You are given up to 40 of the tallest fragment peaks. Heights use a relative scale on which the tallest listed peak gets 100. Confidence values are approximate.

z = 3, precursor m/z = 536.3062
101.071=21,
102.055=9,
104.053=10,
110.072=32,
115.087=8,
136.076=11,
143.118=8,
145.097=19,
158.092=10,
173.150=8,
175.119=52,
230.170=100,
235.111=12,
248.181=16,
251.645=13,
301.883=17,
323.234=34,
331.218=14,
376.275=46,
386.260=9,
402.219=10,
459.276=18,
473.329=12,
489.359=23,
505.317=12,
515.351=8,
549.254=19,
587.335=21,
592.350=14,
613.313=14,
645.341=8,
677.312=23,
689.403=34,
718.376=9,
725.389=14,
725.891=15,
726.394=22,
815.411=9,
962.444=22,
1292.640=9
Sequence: (tmt)-TQQMEDLK(tmt)R, confident, 99%
Molecular formula: C62[13C]8H121N17[15N]2O21S
Precursor mass error: +3.3 ppm
Bonds covered: 6 of 8
Source protein: Myosin-6 (Myh6, Q02566)
Protein's organism: Mus musculus
Termini: one end was not made by the enzyme
Order not fixed by the main ion series: E5-D6, L7-K8
Peak annotations: 101.071 imm Q, 102.055 imm E, 104.053 imm M, 158.092 y1-NH3, 175.119 y1, 230.170 cleaved tag, 323.234 y3++, 331.218 b1, 459.276 b2, 515.351 y2-NH3, 587.335 b3, 718.376 b4, 962.444 b6

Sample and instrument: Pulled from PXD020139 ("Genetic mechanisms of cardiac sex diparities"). Biological source: Mus musculus. Hearts lysed with or without subcellular fractionation, reduced (TCEP), alkylated (CAM), methanol/chloroform precipitated, trypsin digested, TMT 10-plex labelled (adult) or label-free (e9.5), StageTip or high-pH reversed-phase fractionated into 10 fractions, LC-MS/MS on Q Exactive HF. Sample conditions: material: heart; mixed conditions: sexes and strains or genotypes in one TMT set; fraction: 3. Peptides were generated by digestion with trypsin. Note that the data were acquired on Q Exactive HF with HCD fragmentation.